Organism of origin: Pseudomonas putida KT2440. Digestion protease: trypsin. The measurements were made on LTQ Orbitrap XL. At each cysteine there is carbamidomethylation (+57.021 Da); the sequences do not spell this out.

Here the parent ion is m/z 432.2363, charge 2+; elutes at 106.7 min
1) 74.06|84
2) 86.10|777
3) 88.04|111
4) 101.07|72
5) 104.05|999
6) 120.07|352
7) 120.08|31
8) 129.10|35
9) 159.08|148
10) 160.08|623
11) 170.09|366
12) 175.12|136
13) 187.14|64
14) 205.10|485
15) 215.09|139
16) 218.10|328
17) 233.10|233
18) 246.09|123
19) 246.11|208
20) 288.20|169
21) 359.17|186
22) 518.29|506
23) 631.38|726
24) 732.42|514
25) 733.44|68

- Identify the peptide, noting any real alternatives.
  MTLTELR
Match probability: 0.99

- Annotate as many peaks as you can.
  m/z 74.06: imm. T
m/z 86.10: imm. L/I
m/z 104.05: imm. M
m/z 175.12: y1
m/z 205.10: a2
m/z 215.09: b2-H2O
m/z 233.10: b2
m/z 288.20: y2
m/z 518.29: y4
m/z 631.38: y5
m/z 732.42: y6